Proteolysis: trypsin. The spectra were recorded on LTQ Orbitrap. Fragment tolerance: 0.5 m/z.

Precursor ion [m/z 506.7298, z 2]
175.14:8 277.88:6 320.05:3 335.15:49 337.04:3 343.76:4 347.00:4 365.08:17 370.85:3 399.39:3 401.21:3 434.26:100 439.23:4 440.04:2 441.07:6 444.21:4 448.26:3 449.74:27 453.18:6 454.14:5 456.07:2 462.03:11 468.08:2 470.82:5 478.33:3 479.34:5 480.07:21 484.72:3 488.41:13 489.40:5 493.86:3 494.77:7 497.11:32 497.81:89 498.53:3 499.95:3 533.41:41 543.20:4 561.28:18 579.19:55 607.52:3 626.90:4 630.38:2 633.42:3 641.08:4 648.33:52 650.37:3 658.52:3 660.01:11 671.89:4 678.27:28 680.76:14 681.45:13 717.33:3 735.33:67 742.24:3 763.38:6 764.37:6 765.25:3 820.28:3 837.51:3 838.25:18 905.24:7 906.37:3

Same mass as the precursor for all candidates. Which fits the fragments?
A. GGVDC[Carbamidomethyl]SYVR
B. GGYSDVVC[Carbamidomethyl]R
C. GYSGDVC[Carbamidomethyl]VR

B - GGYSDVVC[Carbamidomethyl]R.

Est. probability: 99%
Identified fragments:
m/z 175.14: y1+
m/z 335.15: y2+
m/z 434.26: y3+
m/z 533.41: y4+
m/z 648.33: y5+
m/z 735.33: y6+
m/z 449.74: y7++
m/z 365.08: b4+
m/z 480.07: b5+
m/z 579.19: b6+
m/z 678.27: b7+
m/z 838.25: b8+
m/z 630.38: y5-H2O+
m/z 717.33: y6-H2O+
m/z 462.03: b5-H2O+
m/z 561.28: b6-H2O+
m/z 820.28: b8-H2O+
m/z 497.81: precursor-H2O++